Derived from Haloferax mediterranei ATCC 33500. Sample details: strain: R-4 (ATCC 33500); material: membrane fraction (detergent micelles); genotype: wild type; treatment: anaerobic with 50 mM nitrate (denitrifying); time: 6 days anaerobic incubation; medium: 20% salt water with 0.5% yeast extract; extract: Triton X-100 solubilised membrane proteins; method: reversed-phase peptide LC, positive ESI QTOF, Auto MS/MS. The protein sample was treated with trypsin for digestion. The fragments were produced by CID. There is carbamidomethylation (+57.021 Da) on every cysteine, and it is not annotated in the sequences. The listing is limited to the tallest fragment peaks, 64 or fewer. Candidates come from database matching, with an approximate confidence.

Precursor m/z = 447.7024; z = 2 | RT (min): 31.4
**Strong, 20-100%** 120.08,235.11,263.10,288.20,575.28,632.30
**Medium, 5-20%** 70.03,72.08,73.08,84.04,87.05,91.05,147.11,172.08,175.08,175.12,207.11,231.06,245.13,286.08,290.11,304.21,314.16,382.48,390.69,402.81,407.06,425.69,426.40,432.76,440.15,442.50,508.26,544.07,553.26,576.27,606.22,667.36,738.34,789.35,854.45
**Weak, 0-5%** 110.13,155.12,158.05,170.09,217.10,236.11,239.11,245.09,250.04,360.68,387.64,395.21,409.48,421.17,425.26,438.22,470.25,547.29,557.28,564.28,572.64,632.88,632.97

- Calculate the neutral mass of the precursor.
  The calculation (m/z − 1.00728) × 2 returns 893.390 Da.

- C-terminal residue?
  Arginine, symbol R.

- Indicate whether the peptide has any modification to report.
  None to report.

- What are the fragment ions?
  {"y1 +R": 175.12, "y2 +L": 288.20, "y5 +GDD": 575.28, "y6 +G": 632.30, "b2 +DF": 263.10, "b2-H2O": 245.09, "a2": 235.11, "immonium F": 120.08}

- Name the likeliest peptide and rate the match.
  {"DFGGDDLR": "90%"}

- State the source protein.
  Uncharacterized protein (HFX_2910, I3R8M0), residues 14 to 21.

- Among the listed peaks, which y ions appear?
  y1, y2, y5 and y6.

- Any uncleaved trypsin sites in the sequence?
  No missed sites.

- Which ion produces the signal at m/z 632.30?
  m/z 632.30 is due to y6, that is, the last 6 residues (GGDDLR), charge 1+.